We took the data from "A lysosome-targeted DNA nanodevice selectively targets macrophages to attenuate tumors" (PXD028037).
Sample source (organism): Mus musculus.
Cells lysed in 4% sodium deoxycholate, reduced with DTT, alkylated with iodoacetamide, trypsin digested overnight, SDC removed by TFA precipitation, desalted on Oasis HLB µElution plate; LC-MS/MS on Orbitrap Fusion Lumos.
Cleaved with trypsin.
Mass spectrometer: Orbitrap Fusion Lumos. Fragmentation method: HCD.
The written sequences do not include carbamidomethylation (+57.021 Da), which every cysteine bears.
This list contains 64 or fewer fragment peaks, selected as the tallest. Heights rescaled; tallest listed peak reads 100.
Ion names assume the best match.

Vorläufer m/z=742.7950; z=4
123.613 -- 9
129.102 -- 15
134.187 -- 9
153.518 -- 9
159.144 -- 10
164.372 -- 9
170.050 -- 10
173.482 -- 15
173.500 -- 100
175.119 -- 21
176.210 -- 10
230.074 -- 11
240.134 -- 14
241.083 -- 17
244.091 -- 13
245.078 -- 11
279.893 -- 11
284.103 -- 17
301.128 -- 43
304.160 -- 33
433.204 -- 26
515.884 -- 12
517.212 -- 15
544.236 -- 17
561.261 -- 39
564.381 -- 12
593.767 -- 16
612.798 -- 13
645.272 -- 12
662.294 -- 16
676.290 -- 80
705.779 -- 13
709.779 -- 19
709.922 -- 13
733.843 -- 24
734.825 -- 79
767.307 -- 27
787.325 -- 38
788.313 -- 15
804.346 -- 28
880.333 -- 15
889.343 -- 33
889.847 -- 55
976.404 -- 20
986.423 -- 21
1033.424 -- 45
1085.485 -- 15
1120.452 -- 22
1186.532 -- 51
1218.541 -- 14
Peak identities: 175.119 -> y1 | 304.160 -> y2 | 433.204 -> y3 | 561.261 -> y4 | 676.290 -> y5 | 804.346 -> y6 | 976.404 -> y8 | 1033.424 -> y9 | 517.212 -> y9^2 | 1120.452 -> y10 | 645.272 -> b10^2 | 767.307 -> b12^2 | 889.343 -> b14^2 | 544.236 -> y4-NH3 | 787.325 -> y6-NH3 | 240.134 -> b2-H2O | 880.333 -> b14-H2O^2 | 244.091 -> int. DQ | 245.078 -> int. ED | 889.847 -> b14^2 isotope
Peptide call: EKEKEEEEEEEDEDASGGDQDQEER, confident, 99%
Bonds covered: 12 of 24 | Measured neutral mass: 2967.151 Da